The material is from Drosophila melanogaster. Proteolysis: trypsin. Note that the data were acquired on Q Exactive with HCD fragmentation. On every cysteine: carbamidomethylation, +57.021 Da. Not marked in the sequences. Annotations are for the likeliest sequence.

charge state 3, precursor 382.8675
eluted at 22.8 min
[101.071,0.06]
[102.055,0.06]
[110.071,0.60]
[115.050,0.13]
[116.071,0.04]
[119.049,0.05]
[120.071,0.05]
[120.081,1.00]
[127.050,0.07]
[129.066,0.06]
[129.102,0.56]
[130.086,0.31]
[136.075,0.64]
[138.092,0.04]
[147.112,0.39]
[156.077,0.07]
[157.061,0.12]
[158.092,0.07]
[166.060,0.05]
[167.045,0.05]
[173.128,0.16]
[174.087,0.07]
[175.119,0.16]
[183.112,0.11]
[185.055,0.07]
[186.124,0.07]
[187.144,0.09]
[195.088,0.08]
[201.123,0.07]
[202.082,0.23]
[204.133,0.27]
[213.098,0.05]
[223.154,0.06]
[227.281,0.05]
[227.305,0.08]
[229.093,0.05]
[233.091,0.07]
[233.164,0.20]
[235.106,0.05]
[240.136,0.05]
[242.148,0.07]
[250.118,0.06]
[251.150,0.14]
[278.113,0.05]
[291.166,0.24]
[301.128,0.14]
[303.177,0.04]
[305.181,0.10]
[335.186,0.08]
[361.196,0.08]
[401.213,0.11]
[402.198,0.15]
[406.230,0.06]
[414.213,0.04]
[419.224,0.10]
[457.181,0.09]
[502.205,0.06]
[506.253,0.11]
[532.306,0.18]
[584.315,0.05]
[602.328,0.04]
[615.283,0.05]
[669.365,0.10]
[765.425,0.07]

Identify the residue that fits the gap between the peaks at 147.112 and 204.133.
For a gap of 57.021, the match is glycine (G), with residue mass 57.021.

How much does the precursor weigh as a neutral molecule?
1145.581 Da = 3 × (m/z − 1.00728).

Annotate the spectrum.
136.075 [Imm-Y], 110.071 [Imm-H], 129.102 [y1-H2O], 147.112 [y1], 130.086 [y1-NH3], 204.133 [y2], 291.166 [y3], 202.082 [int. SN], 532.306 [y5], 173.128 [a2], 402.198 [y4-NH3], 301.128 [int. YH], 251.150 [int. HL], 401.213 [y4-H2O], 183.112 [b2-H2O], 419.224 [y4], 669.365 [y6], 335.186 [y6++], 174.087 [int. SN-CO], 242.148 [int. LQ], 201.123 [b2], 186.124 [y2-H2O], 250.118 [int. NY-CO], 223.154 [int. HL-CO], 502.205 [int. SNYH], 101.071 [Imm-Q], 615.283 [b5], 278.113 [int. NY], 414.213 [int. YHL]

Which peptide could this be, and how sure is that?
LSNYHLQSGK, 0.99

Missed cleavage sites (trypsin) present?
None present.

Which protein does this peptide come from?
Bent, isoform F (bt, D1YSG0), residues 4721 to 4730.

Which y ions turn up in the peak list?
y1, y2, y3, y4, y5 and y6.